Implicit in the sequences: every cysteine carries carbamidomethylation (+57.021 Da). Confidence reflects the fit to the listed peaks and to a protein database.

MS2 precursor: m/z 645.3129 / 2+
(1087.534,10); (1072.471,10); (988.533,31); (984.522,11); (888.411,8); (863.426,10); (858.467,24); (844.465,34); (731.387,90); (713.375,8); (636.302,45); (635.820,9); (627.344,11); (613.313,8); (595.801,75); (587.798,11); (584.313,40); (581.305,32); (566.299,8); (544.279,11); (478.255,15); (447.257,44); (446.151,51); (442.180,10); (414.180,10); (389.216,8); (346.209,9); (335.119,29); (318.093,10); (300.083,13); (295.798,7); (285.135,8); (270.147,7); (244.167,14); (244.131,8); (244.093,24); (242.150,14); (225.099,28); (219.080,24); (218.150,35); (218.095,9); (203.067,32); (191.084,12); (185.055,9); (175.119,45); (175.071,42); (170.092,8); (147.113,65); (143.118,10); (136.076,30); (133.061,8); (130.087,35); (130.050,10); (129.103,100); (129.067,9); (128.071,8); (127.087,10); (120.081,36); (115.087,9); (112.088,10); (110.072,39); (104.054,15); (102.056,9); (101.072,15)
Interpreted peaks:
y1 147.11
y2 218.15
y3 346.21
y4 447.26
y5 584.31
y6 731.39
y7 844.47
y9 1087.53
y9²⁺ 544.28
y10²⁺ 587.80
b2 203.07
b3 318.09
b4 446.15
b9 1072.47
y1-H2O 129.10
y1-NH3 130.09
y5-H2O 566.30
y6-H2O 713.38
y8-NH3²⁺ 478.26
b2-H2O 185.06
b3-H2O 300.08
a2 175.07
p-H2O²⁺ 636.30
int(QI) 242.15
int(DQ) 244.09
int(FH) 285.14
int(QIF) 389.22
Q immonium 101.07
H immonium 110.07
F immonium 120.08
Leading candidate: DSDQIFHTQAK
P(correct): 0.99
Molecular formula: C55H84N16O20; Precursor error: +5.0 ppm; Bonds covered: 10 of 10; Protein: Probable ATP-dependent RNA helicase DHX34 (DHX34, Q14147); Protein's organism: Homo sapiens; Precursor neutral mass: 1288.611 Da; Residues the ladder does not order: none

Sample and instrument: The sample was obtained from Homo sapiens. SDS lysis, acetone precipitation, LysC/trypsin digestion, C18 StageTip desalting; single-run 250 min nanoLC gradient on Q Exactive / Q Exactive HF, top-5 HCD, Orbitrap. Experimental condition: material: cell line; strain: IGROV1. The digest was prepared with trypsin. Peptides were fragmented with HCD.